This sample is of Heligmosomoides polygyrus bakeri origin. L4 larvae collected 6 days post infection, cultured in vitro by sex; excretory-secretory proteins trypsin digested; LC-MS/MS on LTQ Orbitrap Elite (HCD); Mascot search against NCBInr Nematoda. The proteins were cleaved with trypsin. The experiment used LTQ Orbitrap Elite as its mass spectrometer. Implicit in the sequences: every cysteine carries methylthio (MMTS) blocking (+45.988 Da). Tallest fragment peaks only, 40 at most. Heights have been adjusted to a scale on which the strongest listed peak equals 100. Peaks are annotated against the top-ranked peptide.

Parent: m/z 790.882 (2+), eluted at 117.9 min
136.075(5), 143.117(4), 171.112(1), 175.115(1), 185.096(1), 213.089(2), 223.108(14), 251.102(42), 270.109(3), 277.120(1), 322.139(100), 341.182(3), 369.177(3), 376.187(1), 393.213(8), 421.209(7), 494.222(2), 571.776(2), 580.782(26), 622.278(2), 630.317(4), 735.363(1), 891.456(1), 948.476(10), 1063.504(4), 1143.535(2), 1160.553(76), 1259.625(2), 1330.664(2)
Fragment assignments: 494.222 -> y(4)+; 622.278 -> y(5)+; 735.363 -> y(6)+; 891.456 -> y(8)+; 948.476 -> y(9)+; 1063.504 -> y(10)+; 1160.553 -> y(11)+; 580.782 -> y(11)++; 1259.625 -> y(12)+; 630.317 -> y(12)++; 1330.664 -> y(13)+; 251.102 -> b(2)+; 322.139 -> b(3)+; 421.209 -> b(4)+; 1143.535 -> y(11)-NH3+; 571.776 -> y(11)-H2O++; 223.108 -> a(2)+; 393.213 -> a(4)+; 143.117 -> int AV-CO; 171.112 -> int AV; 213.089 -> int PD; 270.109 -> int PDG; 369.177 -> int VPDG; 136.075 -> imm(Y)
Proposed sequence: SYAVPDGVGLQGICR (99%)
Formula: C67H109N19O21S2 | Protein's organism: Heligmosomoides polygyrus | Precursor neutral mass: 1579.749 Da | Specificity: one end was not made by the enzyme | Residues the ladder does not order: S1-Y2, V8-G9, G12-R15